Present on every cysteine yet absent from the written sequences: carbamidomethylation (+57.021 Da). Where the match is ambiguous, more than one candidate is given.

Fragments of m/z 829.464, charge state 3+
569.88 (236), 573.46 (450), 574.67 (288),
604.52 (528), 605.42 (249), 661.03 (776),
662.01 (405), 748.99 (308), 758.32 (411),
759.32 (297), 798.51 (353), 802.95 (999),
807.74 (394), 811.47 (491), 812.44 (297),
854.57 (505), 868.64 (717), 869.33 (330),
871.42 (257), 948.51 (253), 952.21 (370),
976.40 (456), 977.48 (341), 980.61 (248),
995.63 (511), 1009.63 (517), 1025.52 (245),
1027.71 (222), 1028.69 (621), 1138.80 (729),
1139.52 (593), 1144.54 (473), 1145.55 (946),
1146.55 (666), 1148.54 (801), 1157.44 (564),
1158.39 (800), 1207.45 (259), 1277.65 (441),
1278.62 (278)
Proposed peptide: NAAQELATLLLSLPAPASVQQQSK(+8) [uncertain, 60%]
Interpreted peaks: b16^2+ 802.95; y11 1148.54; b13-H2O^2+ 661.03; b11 1138.80; b12-H2O^2+ 604.52; y9 980.61; b10 1025.52; b11^2+ 569.88

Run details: This one is from Homo sapiens. For digestion, trypsin was used. Mass spectrometer: LTQ Orbitrap Velos. The fragment scans are low resolution (about ±0.5 m/z).